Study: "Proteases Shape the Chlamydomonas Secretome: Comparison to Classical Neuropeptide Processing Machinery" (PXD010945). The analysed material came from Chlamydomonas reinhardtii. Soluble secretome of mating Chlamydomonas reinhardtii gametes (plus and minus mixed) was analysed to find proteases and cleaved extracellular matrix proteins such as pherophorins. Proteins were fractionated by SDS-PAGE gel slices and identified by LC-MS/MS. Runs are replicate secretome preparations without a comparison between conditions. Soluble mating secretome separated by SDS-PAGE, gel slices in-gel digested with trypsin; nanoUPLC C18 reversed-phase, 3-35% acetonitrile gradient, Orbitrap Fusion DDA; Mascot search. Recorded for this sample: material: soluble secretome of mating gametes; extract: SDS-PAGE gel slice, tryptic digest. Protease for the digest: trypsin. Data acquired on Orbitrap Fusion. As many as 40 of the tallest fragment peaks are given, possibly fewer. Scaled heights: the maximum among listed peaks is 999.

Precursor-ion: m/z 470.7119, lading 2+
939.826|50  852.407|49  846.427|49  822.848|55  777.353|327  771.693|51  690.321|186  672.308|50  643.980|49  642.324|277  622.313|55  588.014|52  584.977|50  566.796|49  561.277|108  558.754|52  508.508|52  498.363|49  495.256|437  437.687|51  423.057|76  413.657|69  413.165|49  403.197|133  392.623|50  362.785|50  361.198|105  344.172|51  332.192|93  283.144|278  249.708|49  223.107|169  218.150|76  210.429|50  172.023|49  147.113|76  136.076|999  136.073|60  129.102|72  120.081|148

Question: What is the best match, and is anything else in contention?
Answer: YSEAEWR
Probability: 99%
Lower-ranked matches: none found

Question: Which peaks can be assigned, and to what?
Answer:
- 136.076: immonium Y
- 223.107: a2
- 344.172: y2-NH3
- 361.198: y2
- 561.277: y4
- 672.308: y5-H2O
- 690.321: y5
- 777.353: y6

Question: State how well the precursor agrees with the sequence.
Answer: The deviation from the calculated m/z of 470.7116 is +0.6 ppm.

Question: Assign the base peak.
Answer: m/z 136.076 is identified as immonium Y, representing the immonium ion of tyrosine.

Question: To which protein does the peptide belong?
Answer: Peptide-methionine (R)-S-oxide reductase (MSRB1, V9P7H6), residues 79 to 85.